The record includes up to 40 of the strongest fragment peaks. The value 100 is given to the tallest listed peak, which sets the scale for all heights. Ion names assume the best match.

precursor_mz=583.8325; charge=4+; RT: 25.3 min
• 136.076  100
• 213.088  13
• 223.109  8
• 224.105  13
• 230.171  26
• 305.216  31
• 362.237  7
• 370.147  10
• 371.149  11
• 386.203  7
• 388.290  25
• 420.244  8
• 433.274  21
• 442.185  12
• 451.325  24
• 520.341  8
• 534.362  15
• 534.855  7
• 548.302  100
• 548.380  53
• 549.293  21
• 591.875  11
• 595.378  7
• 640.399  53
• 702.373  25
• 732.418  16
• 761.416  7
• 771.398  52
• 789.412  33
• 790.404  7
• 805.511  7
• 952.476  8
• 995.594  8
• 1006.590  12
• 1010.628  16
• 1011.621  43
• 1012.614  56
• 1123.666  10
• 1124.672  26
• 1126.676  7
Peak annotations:
136.076,Imm-Y
213.088,int(DP)
305.216,whole tag
433.274,b1
451.325,y1
520.341,int(SK[TMTpro])
534.362,y4^2
548.302,b2
548.380,y2
591.875,y5^2
640.399,y6^2
702.373,b4
761.416,a5
771.398,b5-18
789.412,b5
952.476,b6
Candidates, best first:
#1 [TMTpro]-QDPGSYTPDSK[TMTpro]PK[TMTpro] (near certain)
Backbone bonds with an ion: 10 of 12
Protein match: Membrane protein MLC1 (Mlc1, Q8VHK5)
Position in protein: 29-41
Species: Mus musculus
Observed mass: 2331.301 Da
Order taken from the database: P3-G4, S10-K11

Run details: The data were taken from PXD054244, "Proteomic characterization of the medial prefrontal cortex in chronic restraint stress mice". Biological source: Mus musculus. The sample: material: medial prefrontal cortex. Proteolysis was carried out with trypsin. Instrument for these spectra: Orbitrap Fusion Lumos.